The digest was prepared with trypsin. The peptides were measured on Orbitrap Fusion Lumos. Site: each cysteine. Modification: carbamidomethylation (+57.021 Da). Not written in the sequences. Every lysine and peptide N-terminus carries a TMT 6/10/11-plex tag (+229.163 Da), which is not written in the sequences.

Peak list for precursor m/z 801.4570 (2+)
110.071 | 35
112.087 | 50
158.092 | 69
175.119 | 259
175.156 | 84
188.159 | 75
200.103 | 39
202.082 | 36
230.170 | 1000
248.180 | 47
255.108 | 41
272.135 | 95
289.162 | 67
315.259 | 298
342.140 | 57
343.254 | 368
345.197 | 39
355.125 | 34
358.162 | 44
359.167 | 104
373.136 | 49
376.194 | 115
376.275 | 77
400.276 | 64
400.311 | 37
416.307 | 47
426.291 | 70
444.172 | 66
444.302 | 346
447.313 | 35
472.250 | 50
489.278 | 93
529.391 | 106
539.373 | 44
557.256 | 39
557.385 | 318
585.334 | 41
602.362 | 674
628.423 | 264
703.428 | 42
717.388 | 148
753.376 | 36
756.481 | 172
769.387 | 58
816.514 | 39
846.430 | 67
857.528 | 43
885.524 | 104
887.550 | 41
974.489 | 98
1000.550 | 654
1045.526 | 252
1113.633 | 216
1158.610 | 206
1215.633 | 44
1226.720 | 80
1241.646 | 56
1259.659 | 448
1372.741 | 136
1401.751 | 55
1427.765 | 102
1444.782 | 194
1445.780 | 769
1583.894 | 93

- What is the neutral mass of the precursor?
  1600.899 Da [(m/z − 1.00728) × 2].

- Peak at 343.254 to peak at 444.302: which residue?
  A gap of 101.048 fits threonine (T), residue mass 101.048.

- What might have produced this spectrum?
  #1 LTLAQEDLISNR 99%

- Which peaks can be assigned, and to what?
  y1 175.119; y2 289.162; y3 376.194; y4 489.278; y5 602.362; y6 717.388; y7 846.430; y8 974.489; y9 1045.526; y10 1158.610; y11 1259.659; b1 343.254; b2 444.302; b3 557.385; b4 628.423; b5 756.481; b6 885.524; b7 1000.550; b8 1113.633; b9 1226.720; y1-NH3 158.092; y2-NH3 272.135; y3-NH3 359.167; y4-NH3 472.250; y5-NH3 585.334; y11-H2O 1241.646; b2-H2O 426.291; b3-H2O 539.373; a1 315.259; a2 416.307; a3 529.391; a6 857.528; internal-AQ 200.103; internal-SN 202.082; internal-QED-H2O 355.125; internal-EDL 358.162; internal-QED 373.136; internal-AQED 444.172; R-NH3 immonium 112.087; cleaved tag 230.170

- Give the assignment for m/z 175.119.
  The annotation at m/z 175.119 is y1, which stands for the last residue (R), charge 1+.